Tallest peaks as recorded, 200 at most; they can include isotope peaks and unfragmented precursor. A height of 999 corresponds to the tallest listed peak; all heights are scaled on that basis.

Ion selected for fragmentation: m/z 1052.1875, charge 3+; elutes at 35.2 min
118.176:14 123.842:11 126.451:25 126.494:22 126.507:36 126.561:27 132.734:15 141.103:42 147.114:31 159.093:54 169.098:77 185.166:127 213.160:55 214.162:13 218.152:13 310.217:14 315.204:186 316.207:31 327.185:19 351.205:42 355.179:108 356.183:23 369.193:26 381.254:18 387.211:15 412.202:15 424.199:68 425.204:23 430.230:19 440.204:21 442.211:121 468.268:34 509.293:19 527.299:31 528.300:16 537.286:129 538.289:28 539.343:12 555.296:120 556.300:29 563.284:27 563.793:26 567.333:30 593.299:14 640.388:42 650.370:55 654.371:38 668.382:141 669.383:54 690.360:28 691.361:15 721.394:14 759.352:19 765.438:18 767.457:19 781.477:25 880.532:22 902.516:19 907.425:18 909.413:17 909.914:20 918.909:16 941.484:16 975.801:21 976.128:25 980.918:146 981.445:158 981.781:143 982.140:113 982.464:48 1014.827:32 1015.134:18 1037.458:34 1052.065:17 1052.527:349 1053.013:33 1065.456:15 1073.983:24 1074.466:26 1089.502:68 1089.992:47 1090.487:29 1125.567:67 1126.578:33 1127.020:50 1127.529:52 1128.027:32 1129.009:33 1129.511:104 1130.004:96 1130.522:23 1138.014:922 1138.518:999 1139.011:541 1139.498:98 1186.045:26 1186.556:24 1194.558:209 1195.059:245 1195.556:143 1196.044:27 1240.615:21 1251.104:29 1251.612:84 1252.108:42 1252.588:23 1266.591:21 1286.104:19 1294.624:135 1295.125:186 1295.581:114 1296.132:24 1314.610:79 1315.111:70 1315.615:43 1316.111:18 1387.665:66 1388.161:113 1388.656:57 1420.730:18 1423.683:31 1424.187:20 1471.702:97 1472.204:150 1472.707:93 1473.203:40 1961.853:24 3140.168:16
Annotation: 147.114 is y1 | 218.152 is y2 | 1129.511 is y22 2+ | 1130.004 is y22 2+ M+1 | 1240.615 is y11 | 1286.104 is y25 2+ | 1314.610 is y26 2+ | 1315.111 is y26 2+ M+1 | 1315.615 is y26 2+ M+2 | 1316.111 is y26 2+ M+3
Proposed peptides: {"GITLAAGDVVVGMDVAGESGDLLTMTENGYAK": "weak"}
Measured neutral mass: 3153.541 Da

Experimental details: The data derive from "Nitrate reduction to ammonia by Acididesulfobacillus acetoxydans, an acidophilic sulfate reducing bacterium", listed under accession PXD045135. Sample origin: Acididesulfobacillus acetoxydans. Conditions of this sample: strain: DSM 29876; material: cells; medium: anoxic basal medium with glycerol and yeast extract; time: mid-exponential phase; treatment: nitrate as electron acceptor (20 mM nitrate). Enzyme used for proteolysis: trypsin. Precursors were fragmented using HCD; instrument: Orbitrap Exploris 480.